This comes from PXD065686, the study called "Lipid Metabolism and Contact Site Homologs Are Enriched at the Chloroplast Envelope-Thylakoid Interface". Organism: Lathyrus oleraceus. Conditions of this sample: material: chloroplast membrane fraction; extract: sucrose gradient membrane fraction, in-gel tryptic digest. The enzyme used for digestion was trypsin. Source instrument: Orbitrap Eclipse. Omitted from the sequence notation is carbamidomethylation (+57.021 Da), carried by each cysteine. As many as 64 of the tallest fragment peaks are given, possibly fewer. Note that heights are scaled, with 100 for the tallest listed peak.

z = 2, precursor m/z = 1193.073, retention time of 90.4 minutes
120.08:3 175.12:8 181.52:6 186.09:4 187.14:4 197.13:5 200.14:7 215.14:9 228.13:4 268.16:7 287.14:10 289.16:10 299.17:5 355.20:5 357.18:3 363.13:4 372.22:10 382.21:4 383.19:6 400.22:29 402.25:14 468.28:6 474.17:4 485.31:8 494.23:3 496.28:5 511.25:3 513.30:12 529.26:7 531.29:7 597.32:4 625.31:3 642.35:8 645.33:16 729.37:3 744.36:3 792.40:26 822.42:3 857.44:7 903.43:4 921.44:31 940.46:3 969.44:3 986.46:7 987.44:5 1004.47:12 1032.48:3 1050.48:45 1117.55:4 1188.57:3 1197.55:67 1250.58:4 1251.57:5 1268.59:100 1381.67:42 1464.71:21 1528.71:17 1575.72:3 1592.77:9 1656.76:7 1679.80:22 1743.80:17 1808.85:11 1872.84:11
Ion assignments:
175.12,y1
289.16,y2
402.25,y3
531.29,y4
645.33,y5
792.40,y6
921.44,y7
1050.48,y8
1197.55,y9
1268.59,y10
1381.67,y11
1528.71,y12
1656.76,y13
1743.80,y14
1872.84,y15
215.14,b2
400.22,b4
513.30,b5
642.35,b6
729.37,b7
857.44,b8
1004.47,b9
1117.55,b10
1464.71,b13
903.43,y7-18
1032.48,y8-18
1250.58,y10-18
1251.57,y10-17
1592.77,y13-64
1679.80,y14-64
1808.85,y15-64
197.13,b2-18
268.16,b3-18
382.21,b4-18
383.19,b4-17
496.28,b5-17
986.46,b9-18
987.44,b9-17
1575.72,b14-18
187.14,a2
372.22,a4
485.31,a5
186.09,AN internal
200.14,NI-28 internal
228.13,NI internal
287.14,TAN internal
299.17,ANI internal
357.18,NIE internal
363.13,SQM(ox) internal
120.08,imm F
Likeliest peptide: ITANIESQM(ox)IAFEEFNELNR (99%)
Mods: oxidation on M9 | Theoretical neutral mass: 2384.1318 Da | Share of listed intensity explained: 92% | Backbone bonds with an ion: 17 of 19 | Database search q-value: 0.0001 | Protein match: Transmembrane protein (KIW84_076746, A0A9D4VZ21) | Protein positions: 126-145 | Order not fixed by the main ion series: I1-T2, A3-N4